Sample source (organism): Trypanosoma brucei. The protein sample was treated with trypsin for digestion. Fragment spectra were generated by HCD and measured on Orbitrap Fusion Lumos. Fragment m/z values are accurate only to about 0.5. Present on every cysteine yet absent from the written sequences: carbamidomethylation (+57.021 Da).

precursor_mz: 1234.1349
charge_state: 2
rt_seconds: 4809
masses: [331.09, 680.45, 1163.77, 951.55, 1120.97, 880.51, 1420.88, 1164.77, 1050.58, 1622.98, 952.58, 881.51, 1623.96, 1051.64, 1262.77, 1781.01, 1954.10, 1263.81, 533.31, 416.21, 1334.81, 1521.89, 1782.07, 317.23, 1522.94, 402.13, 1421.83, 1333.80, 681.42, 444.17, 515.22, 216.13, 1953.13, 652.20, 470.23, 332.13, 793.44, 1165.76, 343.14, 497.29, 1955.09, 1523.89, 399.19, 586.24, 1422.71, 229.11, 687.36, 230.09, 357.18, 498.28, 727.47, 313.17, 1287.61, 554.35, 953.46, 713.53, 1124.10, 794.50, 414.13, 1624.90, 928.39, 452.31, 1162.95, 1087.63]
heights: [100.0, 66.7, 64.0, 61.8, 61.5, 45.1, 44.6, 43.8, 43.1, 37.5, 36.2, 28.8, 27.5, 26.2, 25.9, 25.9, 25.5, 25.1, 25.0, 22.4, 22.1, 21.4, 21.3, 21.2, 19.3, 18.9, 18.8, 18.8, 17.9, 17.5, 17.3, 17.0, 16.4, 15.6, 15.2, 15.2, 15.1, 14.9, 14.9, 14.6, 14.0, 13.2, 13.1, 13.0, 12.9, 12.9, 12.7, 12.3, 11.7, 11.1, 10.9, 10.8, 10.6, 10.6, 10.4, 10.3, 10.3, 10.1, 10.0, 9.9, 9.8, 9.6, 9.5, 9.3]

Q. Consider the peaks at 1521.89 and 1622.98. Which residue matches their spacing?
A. Subtraction gives 101.09, which matches the residue mass of threonine (T) (101.05).

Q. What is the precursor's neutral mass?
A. Multiplying (m/z − 1.00728) by 2 gives a neutral mass of 2466.255 Da.

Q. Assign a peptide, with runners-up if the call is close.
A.
1) TNDLAGDGTTTSAVLVASIFSEGIK: very strong

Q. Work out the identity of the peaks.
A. {"331.09": "b3", "680.45": "y6", "1163.77": "y11", "951.55": "y9", "880.51": "y8", "1420.88": "y14", "1164.77": "y11 isotope", "1050.58": "y10", "1622.98": "y16", "952.58": "y9 isotope", "881.51": "y8 isotope", "1623.96": "y16 isotope", "1051.64": "y10 isotope", "1262.77": "y12", "1781.01": "y18", "1263.81": "y12 isotope", "533.31": "y5", "416.21": "a4", "1521.89": "y15", "1782.07": "y18 isotope", "317.23": "y3", "1522.94": "y15 isotope", "1421.83": "y14 isotope", "1333.80": "y13", "681.42": "y6 isotope", "444.17": "b4", "515.22": "b5", "216.13": "b2", "1953.13": "y20", "793.44": "y7", "497.29": "b5-H2O", "687.36": "b7", "727.47": "b8-NH3", "313.17": "b3-H2O", "1287.61": "b14-NH3", "554.35": "b6-H2O", "928.39": "b10-H2O"}

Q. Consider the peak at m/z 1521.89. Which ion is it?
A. m/z 1521.89 is assigned as y15, that is, the last 15 residues (TSAVLVASIFSEGIK), charge 1+.

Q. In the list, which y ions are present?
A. y3, y5, y6, y7, y8, y9, y10, y11, y12, y13, y14, y15, y16, y18 and y20.

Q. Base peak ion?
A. Identity of m/z 331.09: b3 - the first 3 residues (TND), charge 1+.